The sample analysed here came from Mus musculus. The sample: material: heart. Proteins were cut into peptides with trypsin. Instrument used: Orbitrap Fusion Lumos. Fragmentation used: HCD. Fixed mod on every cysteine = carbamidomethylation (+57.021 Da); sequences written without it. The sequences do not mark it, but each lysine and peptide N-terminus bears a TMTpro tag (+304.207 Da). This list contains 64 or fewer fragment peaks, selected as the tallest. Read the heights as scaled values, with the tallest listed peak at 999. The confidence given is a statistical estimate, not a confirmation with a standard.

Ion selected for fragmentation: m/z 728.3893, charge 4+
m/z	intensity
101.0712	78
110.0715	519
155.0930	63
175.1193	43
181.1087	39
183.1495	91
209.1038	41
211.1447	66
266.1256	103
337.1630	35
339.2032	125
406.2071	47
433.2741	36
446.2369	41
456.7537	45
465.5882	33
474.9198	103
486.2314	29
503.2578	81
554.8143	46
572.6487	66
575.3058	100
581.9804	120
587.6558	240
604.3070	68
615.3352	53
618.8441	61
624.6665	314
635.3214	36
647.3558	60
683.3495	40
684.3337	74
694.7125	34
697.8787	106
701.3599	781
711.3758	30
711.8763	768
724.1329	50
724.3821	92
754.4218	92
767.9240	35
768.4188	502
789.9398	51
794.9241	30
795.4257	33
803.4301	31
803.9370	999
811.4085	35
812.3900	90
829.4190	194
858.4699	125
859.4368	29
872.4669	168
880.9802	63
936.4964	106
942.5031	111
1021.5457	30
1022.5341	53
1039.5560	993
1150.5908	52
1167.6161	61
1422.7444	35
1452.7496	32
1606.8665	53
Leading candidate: QGHREPVQGEIAHQPLQPTGPSSR (near certain, 99%)
Calculated mass: 2909.5181 Da; Species: Mus musculus; Measured neutral mass: 2909.528 Da
Fragment assignments:
* 101.0712 = immonium Q
* 110.0715 = immonium H
* 175.1193 = y1
* 181.1087 = int. AH-CO
* 183.1495 = int. PL-CO
* 209.1038 = int. AH
* 211.1447 = int. PL
* 266.1256 = int. HQ
* 337.1630 = int. AHQ
* 339.2032 = int. QPL
* 406.2071 = y8-H2O^2
* 433.2741 = b1
* 446.2369 = y4
* 456.7537 = b5^2
* 474.9198 = b10^3
* 486.2314 = y5-NH3
* 503.2578 = y5
* 554.8143 = b7^2
* 575.3058 = y11-H2O^2
* 581.9804 = b13^3
* 604.3070 = y6
* 618.8441 = b8^2
* 624.6665 = b14^3
* 647.3558 = b9^2
* 683.3495 = y7-H2O
* 684.3337 = y7-NH3
* 694.7125 = b16^3
* 701.3599 = y7
* 711.8763 = b10^2
* 724.1329 = precursor-NH3^4
* 724.3821 = precursor-NH3^4 M+1
* 768.4188 = b11^2
* 794.9241 = b12-H2O^2
* 795.4257 = b12-NH3^2
* 803.4301 = b19^3
* 803.9370 = b12^2
* 811.4085 = y8-H2O
* 812.3900 = y8-NH3
* 829.4190 = y8
* 872.4669 = b13^2
* 936.4964 = b14^2
* 942.5031 = y9
* 1021.5457 = y10-H2O
* 1022.5341 = y10-NH3
* 1039.5560 = y10
* 1150.5908 = y11-NH3
* 1167.6161 = y11
* 1422.7444 = b10
* 1606.8665 = b12